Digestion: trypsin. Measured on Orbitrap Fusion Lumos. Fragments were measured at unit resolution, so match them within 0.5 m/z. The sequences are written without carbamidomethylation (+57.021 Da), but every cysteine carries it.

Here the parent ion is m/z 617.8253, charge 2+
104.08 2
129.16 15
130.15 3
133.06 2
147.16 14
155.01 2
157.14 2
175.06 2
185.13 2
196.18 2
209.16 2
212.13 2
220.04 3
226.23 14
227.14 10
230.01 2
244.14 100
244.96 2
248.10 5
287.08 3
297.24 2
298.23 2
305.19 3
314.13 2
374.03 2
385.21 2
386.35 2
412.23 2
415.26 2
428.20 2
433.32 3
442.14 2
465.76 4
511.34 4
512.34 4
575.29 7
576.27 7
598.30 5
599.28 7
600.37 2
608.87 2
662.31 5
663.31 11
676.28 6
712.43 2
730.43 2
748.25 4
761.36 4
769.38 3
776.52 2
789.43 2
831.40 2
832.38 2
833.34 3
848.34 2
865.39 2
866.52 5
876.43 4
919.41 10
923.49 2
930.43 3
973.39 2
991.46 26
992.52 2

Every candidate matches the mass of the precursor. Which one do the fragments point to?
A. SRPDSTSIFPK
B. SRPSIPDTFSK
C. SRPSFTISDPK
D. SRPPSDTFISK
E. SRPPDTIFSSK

C

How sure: 0.99
Interpreted peaks: {"y1-H2O": 129.16, "y1": 147.16, "y2-H2O or b2-H2O": 226.23, "y2 or b2": 244.14, "b5": 575.29, "precursor-H2O++": 608.87, "b6": 676.28, "y9 or b9": 991.46}